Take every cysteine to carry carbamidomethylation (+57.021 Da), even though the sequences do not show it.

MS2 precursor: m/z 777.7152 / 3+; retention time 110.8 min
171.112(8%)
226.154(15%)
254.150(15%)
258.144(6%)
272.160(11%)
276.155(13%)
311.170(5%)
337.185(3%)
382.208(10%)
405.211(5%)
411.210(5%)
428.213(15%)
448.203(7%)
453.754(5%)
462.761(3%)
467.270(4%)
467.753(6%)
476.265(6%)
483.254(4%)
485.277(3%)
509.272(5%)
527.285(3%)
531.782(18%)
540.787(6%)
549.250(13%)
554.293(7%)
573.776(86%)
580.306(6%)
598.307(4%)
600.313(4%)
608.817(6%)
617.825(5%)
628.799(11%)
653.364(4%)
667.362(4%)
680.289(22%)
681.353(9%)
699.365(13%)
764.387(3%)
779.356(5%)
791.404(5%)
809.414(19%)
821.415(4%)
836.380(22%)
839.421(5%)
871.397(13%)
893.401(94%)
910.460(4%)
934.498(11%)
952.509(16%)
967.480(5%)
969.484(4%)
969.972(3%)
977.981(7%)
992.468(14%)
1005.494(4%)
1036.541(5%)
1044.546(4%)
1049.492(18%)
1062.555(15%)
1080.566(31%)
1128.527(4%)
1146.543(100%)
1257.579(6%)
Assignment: not identified

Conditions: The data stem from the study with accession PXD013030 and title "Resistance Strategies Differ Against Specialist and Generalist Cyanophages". Sample details: organism: Synechococcus; treatment: cyanophage infection. For digestion, trypsin was used. Acquisition details: instrument Q Exactive, fragmentation HCD.